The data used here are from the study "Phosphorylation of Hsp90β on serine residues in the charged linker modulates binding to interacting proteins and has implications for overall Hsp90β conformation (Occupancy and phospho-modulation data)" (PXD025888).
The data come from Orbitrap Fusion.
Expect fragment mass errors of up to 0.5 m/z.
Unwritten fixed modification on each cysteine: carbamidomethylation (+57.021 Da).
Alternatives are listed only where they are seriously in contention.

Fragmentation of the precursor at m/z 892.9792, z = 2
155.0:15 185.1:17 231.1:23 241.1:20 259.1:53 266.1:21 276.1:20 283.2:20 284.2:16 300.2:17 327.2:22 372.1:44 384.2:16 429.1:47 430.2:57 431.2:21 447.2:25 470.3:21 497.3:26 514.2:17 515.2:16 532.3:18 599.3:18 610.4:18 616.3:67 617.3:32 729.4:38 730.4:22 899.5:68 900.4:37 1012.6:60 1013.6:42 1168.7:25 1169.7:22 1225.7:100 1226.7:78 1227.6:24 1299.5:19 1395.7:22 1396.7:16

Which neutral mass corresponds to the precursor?
1783.944 Da, the result of (m/z minus 1.00728) times 2.

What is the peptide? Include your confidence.
EEMGIGGVLGLLWFQK(+8.01)
Confidence: almost certain

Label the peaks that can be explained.
155.0 [y1], 231.1 [a2], 241.1 [b2-H2O], 259.1 [b2], 266.1 [y2-NH3], 283.2 [y2], 372.1 [b3-H2O], 429.1 [b4-H2O], 430.2 [y3], 431.2 [y3 isotope], 447.2 [b4], 532.3 [a5], 599.3 [y4-NH3 or b6-H2O], 616.3 [y4], 729.4 [y5], 730.4 [y5 isotope], 899.5 [y7], 900.4 [y7 isotope], 1012.6 [y8], 1013.6 [y8 isotope], 1168.7 [y10], 1225.7 [y11], 1226.7 [y11 isotope], 1395.7 [y13], 1396.7 [y13 isotope]

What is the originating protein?
ATP-citrate synthase (ACLY, P53396), residues 865 to 880.

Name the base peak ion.
That's y11 at m/z 1225.7, in other words the last 11 residues (GGVLGLLWFQK), charge 1+.

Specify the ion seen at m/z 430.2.
m/z: 430.2 | Ion: y3 | Description: the last 3 residues (FQK), charge 1+